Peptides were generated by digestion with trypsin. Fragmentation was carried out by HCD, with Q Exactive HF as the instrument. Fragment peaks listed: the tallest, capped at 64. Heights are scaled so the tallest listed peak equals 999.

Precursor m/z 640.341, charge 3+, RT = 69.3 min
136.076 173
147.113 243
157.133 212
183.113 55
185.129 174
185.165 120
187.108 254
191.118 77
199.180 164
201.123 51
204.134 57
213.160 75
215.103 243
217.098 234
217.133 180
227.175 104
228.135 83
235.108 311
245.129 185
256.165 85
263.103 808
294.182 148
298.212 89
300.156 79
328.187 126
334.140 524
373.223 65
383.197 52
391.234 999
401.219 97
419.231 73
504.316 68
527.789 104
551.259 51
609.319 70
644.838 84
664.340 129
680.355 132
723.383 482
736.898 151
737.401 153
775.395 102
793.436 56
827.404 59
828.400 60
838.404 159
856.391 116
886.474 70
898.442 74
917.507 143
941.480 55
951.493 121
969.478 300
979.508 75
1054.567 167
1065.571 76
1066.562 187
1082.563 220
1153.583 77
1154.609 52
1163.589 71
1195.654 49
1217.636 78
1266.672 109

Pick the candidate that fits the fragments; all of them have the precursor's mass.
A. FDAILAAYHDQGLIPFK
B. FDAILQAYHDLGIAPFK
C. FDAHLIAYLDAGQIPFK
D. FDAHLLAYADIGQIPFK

It's A: FDAILAAYHDQGLIPFK.

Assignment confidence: 99%
Peak assignments:
  147.113 y1
  294.182 y2
  391.234 y3
  504.316 y4
  917.507 y8
  1054.567 y9
  527.789 y9 2+
  1217.636 y10
  609.319 y10 2+
  644.838 y11 2+
  680.355 y12 2+
  736.898 y13 2+
  793.436 y14 2+
  886.474 y16 2+
  263.103 b2
  334.140 b3
  373.223 y3-H2O
  235.108 a2
  157.133 int(AI-CO)
  185.129 int(AI)
  199.180 int(IL-CO)
  217.133 int(PF-CO)
  227.175 int(IL)
  245.129 int(PF)
  256.165 int(LAA)
  298.212 int(AIL)
  300.156 int(DAI)
  419.231 int(LAAY)
  136.076 immonium Y
  737.401 y13 2+ 13C